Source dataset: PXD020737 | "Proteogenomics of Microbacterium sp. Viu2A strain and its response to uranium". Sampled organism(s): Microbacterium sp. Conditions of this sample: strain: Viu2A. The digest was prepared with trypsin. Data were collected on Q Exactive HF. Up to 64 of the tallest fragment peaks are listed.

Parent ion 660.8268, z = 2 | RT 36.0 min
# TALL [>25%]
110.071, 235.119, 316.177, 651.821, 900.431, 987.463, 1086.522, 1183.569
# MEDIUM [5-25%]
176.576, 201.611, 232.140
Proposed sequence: HPVSPWGQAEGR
Conf.: very likely, 90%
Mods: none | Elemental formula: C58H85N19O17 | Calculated mass: 1319.6371 Da | Matched intensity: 84% | Backbone bonds with an ion: 4 of 11 | Source protein: 50S ribosomal protein L2 (rplB, A0ACD4B3S3) | Protein positions: 245-256 | Measured neutral mass: 1319.639 Da
Labelled peaks:
y2	232.140
y8	900.431
y9	987.463
y10	1086.522
b2	235.119
b3-18	316.177
parent-18^2	651.821
imm(H)	110.071